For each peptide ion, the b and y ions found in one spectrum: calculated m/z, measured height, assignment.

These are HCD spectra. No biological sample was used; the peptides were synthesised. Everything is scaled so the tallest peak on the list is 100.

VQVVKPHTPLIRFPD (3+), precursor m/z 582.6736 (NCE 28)
228.134 <100%> = b2
327.203 <22%> = b3
394.742 <5%> = b7²⁺
426.271 <6%> = b4
429.248 <70%> = y7²⁺
445.266 <14%> = b8²⁺
479.771 <11%> = y8²⁺
534.267 <30%> = y4
548.301 <5%> = y9²⁺
550.335 <17%> = b10²⁺
596.827 <33%> = y10²⁺
606.877 <4%> = b11²⁺
647.351 <39%> = y5
660.875 <27%> = y11²⁺
710.409 <31%> = y12²⁺
759.943 <95%> = y13²⁺
760.435 <70%> = y6
788.478 <8%> = b7
823.972 <14%> = y14²⁺
857.488 <82%> = y7
889.525 <19%> = b8
958.536 <8%> = y8
1192.647 <17%> = y10

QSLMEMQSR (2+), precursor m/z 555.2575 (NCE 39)
175.119 <48%> = y1
216.098 <18%> = b2
262.151 <20%> = y2
329.182 <14%> = b3
390.210 <24%> = y3
521.250 <85%> = y4
650.293 <97%> = y5
781.333 <100%> = y6
894.417 <63%> = y7
981.449 <29%> = y8

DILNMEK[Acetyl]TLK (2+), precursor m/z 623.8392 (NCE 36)
147.113 <22%> = y1
229.118 <100%> = b2
260.197 <13%> = y2
342.202 <11%> = b3
361.245 <38%> = y3
396.220 <2%> = y6²⁺
453.242 <1%> = y7²⁺
456.245 <4%> = b4
531.350 <47%> = y4
660.393 <45%> = y5
791.433 <62%> = y6
905.476 <91%> = y7
1018.560 <56%> = y8

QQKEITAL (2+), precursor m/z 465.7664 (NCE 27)
132.102 <100%> = y1
203.139 <80%> = y2
257.124 <6%> = b2
304.187 <12%> = y3
364.701 <6%> = b6²⁺
400.219 <14%> = b7²⁺
514.262 <6%> = b4
627.346 <11%> = b5
674.408 <22%> = y6
728.394 <15%> = b6
799.431 <14%> = b7
802.467 <3%> = y7

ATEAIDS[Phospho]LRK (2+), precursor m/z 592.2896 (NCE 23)
147.113 <12%> = y1
173.092 <16%> = b2
302.135 <13%> = b3
373.172 <35%> = b4
416.298 <4%> = y3
441.726 <6%> = y7²⁺
486.256 <12%> = b5
506.247 <19%> = y8²⁺
556.771 <8%> = y9²⁺
583.296 <100%> = y4
698.323 <19%> = y5
811.407 <17%> = y6
882.444 <20%> = y7
1011.487 <14%> = y8
1037.466 <6%> = b9

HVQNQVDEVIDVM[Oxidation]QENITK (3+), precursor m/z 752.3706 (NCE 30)
147.113 <17%> = y1
237.135 <7%> = b2
248.160 <32%> = y2
304.151 <9%> = b5²⁺
353.685 <9%> = b6²⁺
361.245 <7%> = y3
365.193 <7%> = b3
411.199 <15%> = b7²⁺
440.216 <10%> = y7²⁺
475.287 <16%> = y4
475.720 <16%> = b8²⁺
479.236 <6%> = b4
489.750 <10%> = y8²⁺
525.254 <16%> = b9²⁺
581.796 <2%> = b10²⁺
603.805 <6%> = y10²⁺
604.330 <15%> = y5
607.295 <32%> = b5
639.310 <2%> = b11²⁺
706.363 <35%> = b6
732.389 <27%> = y6
821.390 <24%> = b7
879.424 <37%> = y7
950.433 <100%> = b8
978.492 <19%> = y8
1004.476 <2%> = b17²⁺
1049.501 <65%> = b9
1093.519 <58%> = y9
1162.585 <14%> = b10
1206.604 <31%> = y10
1277.612 <13%> = b11
1376.680 <6%> = b12

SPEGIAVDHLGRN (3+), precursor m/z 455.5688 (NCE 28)
133.061 <6%> = y1
185.092 <59%> = b2
298.667 <28%> = y5²⁺
314.135 <19%> = b3
346.183 <37%> = y3
356.180 <19%> = y6²⁺
371.156 <6%> = b4
405.714 <25%> = y7²⁺
441.233 <78%> = y8²⁺
453.719 <6%> = b9²⁺
459.267 <31%> = y4
484.240 <3%> = b5
497.775 <16%> = y9²⁺
526.286 <100%> = y10²⁺
590.807 <81%> = y11²⁺
596.326 <16%> = y5
639.333 <12%> = y12²⁺
711.353 <19%> = y6
810.422 <9%> = y7
881.459 <9%> = y8